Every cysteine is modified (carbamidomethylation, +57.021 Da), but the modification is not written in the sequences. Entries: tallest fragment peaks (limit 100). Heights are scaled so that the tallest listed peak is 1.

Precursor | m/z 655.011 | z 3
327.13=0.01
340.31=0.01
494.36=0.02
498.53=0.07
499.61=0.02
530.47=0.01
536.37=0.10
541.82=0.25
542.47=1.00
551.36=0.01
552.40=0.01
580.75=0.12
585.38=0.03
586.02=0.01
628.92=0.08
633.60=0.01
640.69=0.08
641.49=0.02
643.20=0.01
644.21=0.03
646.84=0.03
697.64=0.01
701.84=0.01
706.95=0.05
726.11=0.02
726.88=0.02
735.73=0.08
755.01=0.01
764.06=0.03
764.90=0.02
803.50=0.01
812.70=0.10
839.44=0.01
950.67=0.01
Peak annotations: nothing assigned
Rank 1: not identified
Measured neutral mass: 1962.011 Da

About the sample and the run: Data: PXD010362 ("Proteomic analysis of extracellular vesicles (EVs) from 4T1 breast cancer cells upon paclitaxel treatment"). The sample under study is from Mus musculus. Recorded for this sample: strain: 4T1; material: extracellular vesicles; treatment: vehicle (cremophor); time: 72 h; medium: EV-depleted medium with 5% FBS. The spectra were recorded on LTQ Orbitrap Elite. The fragment scans are low resolution (about ±0.5 m/z).